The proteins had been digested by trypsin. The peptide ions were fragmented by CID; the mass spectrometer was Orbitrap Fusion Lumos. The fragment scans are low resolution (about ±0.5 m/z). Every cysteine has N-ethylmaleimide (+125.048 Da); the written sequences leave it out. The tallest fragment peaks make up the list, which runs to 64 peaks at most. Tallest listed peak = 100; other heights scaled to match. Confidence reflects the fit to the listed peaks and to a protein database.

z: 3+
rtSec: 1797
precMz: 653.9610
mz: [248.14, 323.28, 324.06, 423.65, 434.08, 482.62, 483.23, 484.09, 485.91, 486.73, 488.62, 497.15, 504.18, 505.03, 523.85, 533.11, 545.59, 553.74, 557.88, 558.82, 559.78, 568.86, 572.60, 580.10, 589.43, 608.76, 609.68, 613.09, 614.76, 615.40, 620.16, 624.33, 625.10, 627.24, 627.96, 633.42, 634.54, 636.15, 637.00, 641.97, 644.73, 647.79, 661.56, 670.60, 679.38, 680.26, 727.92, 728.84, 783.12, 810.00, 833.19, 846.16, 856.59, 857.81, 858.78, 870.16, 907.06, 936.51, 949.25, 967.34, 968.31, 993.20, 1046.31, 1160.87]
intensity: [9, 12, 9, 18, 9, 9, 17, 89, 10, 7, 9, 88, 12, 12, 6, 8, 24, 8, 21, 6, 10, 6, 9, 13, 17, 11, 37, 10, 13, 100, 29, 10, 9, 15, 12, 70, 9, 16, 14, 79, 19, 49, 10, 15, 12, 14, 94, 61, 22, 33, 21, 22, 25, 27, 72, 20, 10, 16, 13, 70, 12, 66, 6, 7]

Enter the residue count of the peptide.
A total of 16 residues.

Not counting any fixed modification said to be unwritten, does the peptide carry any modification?
Negative.

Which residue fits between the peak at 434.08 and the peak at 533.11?
A difference of 99.03 is observed; it matches valine (V), residue mass 99.07.

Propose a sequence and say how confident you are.
- YMHHYNFPSYSVGETK (99%)

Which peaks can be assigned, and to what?
248.14 y2, 423.65 b6^2+, 434.08 y4, 484.09 y9^2+, 497.15 b7^2+, 533.11 y5, 545.59 b8^2+, 557.88 y10^2+, 580.10 b9-H2O^2+, 589.43 b9^2+, 614.76 y11^2+, 620.16 y6, 647.79 precursor-H2O^3+, 670.60 b10^2+, 783.12 y7 or b13-H2O^2+, 833.19 y14^2+, 846.16 b6, 856.59 b14^2+, 870.16 y8, 967.34 y9, 968.31 y9 iso1, 993.20 b7

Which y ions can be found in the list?
y2, y4, y5, y6, y8, y9, y10, y11 and y14.